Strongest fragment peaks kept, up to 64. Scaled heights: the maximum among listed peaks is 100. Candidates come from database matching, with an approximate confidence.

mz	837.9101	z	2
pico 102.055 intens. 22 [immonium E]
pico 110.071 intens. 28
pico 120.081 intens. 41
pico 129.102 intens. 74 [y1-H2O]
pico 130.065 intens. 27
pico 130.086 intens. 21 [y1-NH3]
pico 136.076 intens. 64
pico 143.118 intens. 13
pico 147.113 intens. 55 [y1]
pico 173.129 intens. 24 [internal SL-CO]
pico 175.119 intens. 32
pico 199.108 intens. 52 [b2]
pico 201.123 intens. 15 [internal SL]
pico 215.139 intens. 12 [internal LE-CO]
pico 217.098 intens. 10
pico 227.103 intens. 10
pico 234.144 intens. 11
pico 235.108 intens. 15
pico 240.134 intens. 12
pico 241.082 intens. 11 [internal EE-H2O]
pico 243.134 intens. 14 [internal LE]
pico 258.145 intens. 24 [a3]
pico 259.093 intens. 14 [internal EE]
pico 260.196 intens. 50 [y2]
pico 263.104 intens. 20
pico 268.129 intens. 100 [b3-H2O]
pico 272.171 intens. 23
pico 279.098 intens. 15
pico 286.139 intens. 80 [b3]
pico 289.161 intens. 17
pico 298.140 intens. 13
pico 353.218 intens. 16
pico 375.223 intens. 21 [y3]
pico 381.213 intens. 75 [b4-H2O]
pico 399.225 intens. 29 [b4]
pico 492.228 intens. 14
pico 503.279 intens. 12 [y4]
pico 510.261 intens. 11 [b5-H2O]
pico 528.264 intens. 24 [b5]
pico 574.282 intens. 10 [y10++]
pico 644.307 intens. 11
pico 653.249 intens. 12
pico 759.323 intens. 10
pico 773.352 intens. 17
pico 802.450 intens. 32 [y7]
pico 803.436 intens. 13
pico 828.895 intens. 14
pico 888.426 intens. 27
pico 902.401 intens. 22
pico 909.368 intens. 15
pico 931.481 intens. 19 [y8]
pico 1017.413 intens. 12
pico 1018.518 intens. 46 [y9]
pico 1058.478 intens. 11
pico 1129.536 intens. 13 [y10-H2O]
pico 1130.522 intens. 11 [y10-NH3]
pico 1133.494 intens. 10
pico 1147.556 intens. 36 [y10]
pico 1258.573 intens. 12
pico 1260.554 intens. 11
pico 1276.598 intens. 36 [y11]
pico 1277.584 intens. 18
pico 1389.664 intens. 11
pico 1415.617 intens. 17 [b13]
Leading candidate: [Formyl]-VASLEESEGNKQDLK (probable)
Mods: formylation on the N-terminus
Chemical formula: C69H115N19O29
Calculated monoisotopic mass: 1673.8108 Da
Precursor error: -3.1 ppm
Explained intensity: 61%
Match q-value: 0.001
Protein: Cytoskeleton-associated protein 4 (CKAP4, Q07065)
Neutral mass: 1673.806 Da
Order not fixed by the main ion series: V1-A2, G9-K11

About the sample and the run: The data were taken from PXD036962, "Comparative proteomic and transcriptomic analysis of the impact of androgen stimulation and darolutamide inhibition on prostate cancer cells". The sample comes from Homo sapiens. Sample conditions: strain: VCaP; material: prostate cancer cell line. Proteolysis: trypsin. Mass spectrometer: Q Exactive Plus. Fragmentation method: HCD.